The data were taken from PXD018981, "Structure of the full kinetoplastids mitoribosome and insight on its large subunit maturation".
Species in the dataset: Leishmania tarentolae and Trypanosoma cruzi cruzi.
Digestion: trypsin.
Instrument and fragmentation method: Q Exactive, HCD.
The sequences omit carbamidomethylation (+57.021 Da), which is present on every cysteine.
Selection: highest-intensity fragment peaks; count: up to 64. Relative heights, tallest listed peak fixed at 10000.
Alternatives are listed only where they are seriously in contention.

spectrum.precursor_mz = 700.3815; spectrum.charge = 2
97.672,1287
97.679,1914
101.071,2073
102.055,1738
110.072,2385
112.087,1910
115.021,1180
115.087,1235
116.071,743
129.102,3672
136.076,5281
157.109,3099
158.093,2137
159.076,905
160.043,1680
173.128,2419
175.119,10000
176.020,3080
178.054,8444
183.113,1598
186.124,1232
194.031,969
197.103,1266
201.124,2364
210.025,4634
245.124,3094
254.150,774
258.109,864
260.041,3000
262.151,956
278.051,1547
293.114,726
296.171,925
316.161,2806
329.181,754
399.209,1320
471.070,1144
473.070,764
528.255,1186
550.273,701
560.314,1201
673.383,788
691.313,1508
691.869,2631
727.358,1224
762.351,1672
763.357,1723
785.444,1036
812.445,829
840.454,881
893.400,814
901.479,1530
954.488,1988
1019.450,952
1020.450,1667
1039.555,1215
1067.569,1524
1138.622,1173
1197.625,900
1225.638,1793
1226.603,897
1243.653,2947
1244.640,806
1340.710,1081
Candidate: RGVWNNIGGIASR (confidence 99%)
Modified residues: none | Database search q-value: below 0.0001 | Protein match: Dead/DEAH box helicase-like protein (LtaPh_0908600, A0A640KF27) | Protein positions: 733-745 | Protein's organism: Leishmania tarentolae | Precursor neutral mass: 1398.748 Da
Assignments:
175.119,y1
157.109,y1-H2O
245.124,y2-NH3
1243.653,y12
316.161,y3-NH3
691.869,parent-NH3++
158.093,y1-NH3
954.488,b9
112.087,imm. R-NH3
1225.638,b12
901.479,y9
1067.569,b10
197.103,b2-NH3
727.358,b6
560.314,y6
528.255,internal-WNNI
1138.622,b11
262.151,y2
296.171,b3-NH3
1226.603,y12-NH3
840.454,b7
812.445,a7
329.181,internal-GIAS